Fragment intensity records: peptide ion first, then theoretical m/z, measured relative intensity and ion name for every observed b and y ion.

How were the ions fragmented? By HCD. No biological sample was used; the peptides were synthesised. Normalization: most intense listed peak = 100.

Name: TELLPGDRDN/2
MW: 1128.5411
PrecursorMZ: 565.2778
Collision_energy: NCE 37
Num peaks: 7
231.098 70 b2
337.149 4 y6 2+
344.182 2 b3
393.691 25 y7 2+
673.290 12 y6
786.374 100 y7
899.458 15 y8

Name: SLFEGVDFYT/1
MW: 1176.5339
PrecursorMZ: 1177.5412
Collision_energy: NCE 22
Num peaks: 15
201.123 1 b2
283.129 3 y2
348.192 5 b3
430.197 2 y3
477.234 12 b4
534.256 18 b5
545.224 3 y4
633.324 58 b6
644.293 5 y5
701.314 17 y6
748.351 62 b7
830.357 26 y7
895.420 100 b8
977.425 26 y8
1058.483 87 b9

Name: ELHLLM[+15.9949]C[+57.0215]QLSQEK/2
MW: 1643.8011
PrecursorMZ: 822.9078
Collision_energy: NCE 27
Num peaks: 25
147.113 9 y1
276.155 13 y2
380.193 70 b3
404.214 9 y3
491.246 26 y4
493.277 35 b4
521.246 1 b8 2+
604.330 9 y5
606.361 19 b5
701.844 100 y11 2+
732.389 6 y6
749.855 3 b12 2+
753.396 10 b6
758.387 17 y12 2+
892.419 20 y7
913.427 4 b7
1039.455 32 y8
1041.486 6 b8
1152.539 46 y9
1154.570 14 b9
1241.602 3 b10
1265.623 33 y10
1369.660 1 b11
1402.682 4 y11
1498.703 3 b12

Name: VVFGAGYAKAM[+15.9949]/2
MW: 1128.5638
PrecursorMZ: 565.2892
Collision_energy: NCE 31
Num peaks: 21
166.053 9 y1
199.144 100 b2
237.090 10 y2
300.147 3 y5 2+
328.657 1 y6 2+
346.213 7 b3
364.176 7 y7 2+
365.185 29 y3
392.687 2 y8 2+
403.234 7 b4
436.222 43 y4
466.221 28 y9 2+
474.271 4 b5
515.755 2 y10 2+
531.293 2 b6
599.286 19 y5
656.307 64 y6
727.344 29 y7
784.366 63 y8
931.434 60 y9
1030.503 2 y10

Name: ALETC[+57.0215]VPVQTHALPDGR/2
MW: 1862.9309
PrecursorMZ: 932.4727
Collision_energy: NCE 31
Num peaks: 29
175.119 2 y1
185.128 16 b2
232.140 38 y2
314.171 9 b3
347.167 1 y3
415.219 8 b4
444.220 36 y4
497.757 1 y9 2+
557.304 10 y5
575.249 6 b5
595.817 18 y11 2+
628.341 12 y6
645.352 4 y12 2+
674.318 4 b6
725.367 1 y13 2+
765.400 10 y7
775.891 3 y14 2+
840.412 1 y15 2+
866.448 11 y8
994.506 8 y9
1093.575 4 y10
1190.628 100 y11
1236.604 2 b11
1289.696 9 y12
1307.641 3 b12
1420.725 4 b13
1449.727 6 y13
1550.774 3 y14
1679.817 1 y15

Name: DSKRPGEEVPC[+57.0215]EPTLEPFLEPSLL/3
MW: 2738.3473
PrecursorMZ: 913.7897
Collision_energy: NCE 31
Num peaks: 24
132.102 7 y1
203.066 2 b2
245.186 32 y2
332.218 6 y3
429.271 100 y4
450.215 2 b8 2+
487.262 43 b4
499.749 7 b9 2+
558.313 5 y5
692.812 8 b12 2+
741.338 3 b13 2+
770.379 3 b7
791.862 9 b14 2+
848.404 13 b15 2+
899.422 11 b8
912.925 62 b16 2+
915.519 4 y8
961.452 5 b17 2+
998.490 26 b9
1034.986 34 b18 2+
1091.528 18 b19 2+
1156.049 41 b20 2+
1248.092 4 b22 2+
1384.616 5 b12

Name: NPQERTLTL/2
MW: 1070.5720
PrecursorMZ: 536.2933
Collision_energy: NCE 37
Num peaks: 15
132.102 61 y1
212.103 7 b2
233.150 76 y2
313.156 2 b5 2+
340.162 7 b3
420.222 1 b7 2+
479.272 24 y8 2+
603.382 31 y5
625.305 7 b5
726.353 18 b6
732.425 100 y6
839.437 12 b7
860.484 90 y7
940.485 6 b8
957.536 15 y8

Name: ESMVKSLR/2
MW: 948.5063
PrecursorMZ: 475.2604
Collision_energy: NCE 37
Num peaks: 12
175.119 55 y1
217.082 13 b2
252.169 4 y4 2+
288.203 9 y2
301.703 10 y5 2+
367.223 8 y6 2+
375.235 50 y3
410.739 17 y7 2+
503.330 100 y4
602.398 63 y5
733.439 25 y6
820.471 8 y7

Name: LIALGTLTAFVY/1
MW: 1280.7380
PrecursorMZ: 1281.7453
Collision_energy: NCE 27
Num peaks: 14
227.175 10 b2
281.150 3 y2
298.213 35 b3
411.297 17 b4
428.218 5 y3
569.366 100 b6
682.450 55 b7
713.387 4 y6
783.497 53 b8
854.535 71 b9
984.540 5 y9
1001.603 64 b10
1055.577 22 y10
1100.671 32 b11

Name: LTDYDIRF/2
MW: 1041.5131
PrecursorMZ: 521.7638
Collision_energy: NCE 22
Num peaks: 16
166.086 3 y1
215.139 46 b2
322.187 5 y2
330.166 9 b3
414.698 2 y6 2+
435.271 15 y3
439.224 6 b7 2+
465.222 10 y7 2+
493.229 2 b4
550.298 15 y4
608.256 5 b5
713.362 19 y5
721.340 1 b6
828.389 100 y6
877.441 2 b7
929.436 35 y7

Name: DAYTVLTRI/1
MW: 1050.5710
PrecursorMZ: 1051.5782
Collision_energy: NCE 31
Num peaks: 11
288.203 3 y2
350.135 12 b3
389.251 4 y3
451.182 22 b4
502.335 5 y4
550.251 13 b5
601.403 5 y5
663.335 8 b6
764.383 4 b7
920.484 19 b8
936.551 100 y8